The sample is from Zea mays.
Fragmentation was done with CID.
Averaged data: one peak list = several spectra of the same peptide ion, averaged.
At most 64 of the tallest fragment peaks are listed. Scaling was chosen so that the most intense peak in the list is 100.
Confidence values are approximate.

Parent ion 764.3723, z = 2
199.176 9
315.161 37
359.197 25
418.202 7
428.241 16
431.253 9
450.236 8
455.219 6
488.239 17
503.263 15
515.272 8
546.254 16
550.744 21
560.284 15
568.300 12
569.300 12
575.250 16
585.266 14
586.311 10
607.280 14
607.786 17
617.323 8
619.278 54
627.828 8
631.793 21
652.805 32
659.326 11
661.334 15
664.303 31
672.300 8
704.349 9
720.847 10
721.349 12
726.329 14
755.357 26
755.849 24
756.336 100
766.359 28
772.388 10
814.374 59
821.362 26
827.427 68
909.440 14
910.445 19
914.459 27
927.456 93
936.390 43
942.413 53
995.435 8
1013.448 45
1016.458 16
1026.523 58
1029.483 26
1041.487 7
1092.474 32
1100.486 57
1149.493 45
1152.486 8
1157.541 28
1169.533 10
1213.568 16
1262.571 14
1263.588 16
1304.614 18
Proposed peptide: SLNLSAWHMEPSR (secure)
Modifications: none; Explained intensity: 44%; Backbone bonds with an ion: 10 of 12; Residues whose order the peaks leave open: P11-R13
Annotated peaks:
359.197	y3 +PSR
488.239	y4 +E
619.278	y5 +M
756.336	y6 +H
942.413	y7 +W
1013.448	y8 +A
1100.486	y9 +S
550.744	y9++
1213.568	y10 +L
607.280	y10++
664.303	y11++ +N
720.847	y12++ +L
315.161	b3 +SLN
428.241	b4 +L
515.272	b5 +S
586.311	b6 +A
772.388	b7 +W
909.440	b8 +H
455.219	b8++
1169.533	b10 +ME
585.266	b10++
995.435	y8-H2O
568.300	b6-H2O
1152.486	b10-NH3
755.357	p-H2O++
755.849	p-NH3++
607.786	y10++ isotope
721.349	y12++ isotope